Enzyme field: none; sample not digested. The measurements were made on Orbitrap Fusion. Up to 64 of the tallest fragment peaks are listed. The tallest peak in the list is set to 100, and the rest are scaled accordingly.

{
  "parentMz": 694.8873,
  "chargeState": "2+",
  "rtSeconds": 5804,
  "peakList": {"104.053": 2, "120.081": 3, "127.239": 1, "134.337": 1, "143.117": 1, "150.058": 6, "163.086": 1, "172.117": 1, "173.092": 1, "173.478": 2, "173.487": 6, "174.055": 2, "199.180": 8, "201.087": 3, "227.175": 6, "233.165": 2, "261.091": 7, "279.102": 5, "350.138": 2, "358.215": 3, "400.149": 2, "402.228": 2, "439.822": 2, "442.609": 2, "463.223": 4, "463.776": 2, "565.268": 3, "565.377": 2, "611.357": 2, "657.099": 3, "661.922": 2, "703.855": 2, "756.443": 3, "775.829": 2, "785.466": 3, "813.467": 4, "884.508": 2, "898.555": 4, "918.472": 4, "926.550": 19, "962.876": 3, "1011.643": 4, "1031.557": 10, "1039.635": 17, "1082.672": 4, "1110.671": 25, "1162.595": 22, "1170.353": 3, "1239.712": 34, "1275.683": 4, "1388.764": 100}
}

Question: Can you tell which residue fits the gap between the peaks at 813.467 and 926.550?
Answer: The peaks are 113.083 apart, matching leucine or isoleucine (L/I) with residue mass 113.084.

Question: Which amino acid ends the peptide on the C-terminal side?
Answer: The residue is methionine (M).

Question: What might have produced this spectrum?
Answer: LLMIERGILAEM (prob. 99%)

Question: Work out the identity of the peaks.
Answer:
mz,ion
1388.764,parent
1239.712,b11
1110.671,b10
1162.595,y10
926.550,b8
1039.635,b9
1031.557,y9
199.180,a2
261.091,y2-H2O
227.175,b2
150.058,y1
279.102,y2
813.467,b7
898.555,a8
918.472,y8
1082.672,a10
1011.643,a9
463.223,y4
1275.683,y11
358.215,b3
756.443,b6
201.087,int. AE
785.466,a7
611.357,b11-H2O++
350.138,y3
463.776,b8++
104.053,imm(M)
173.092,int. AE-CO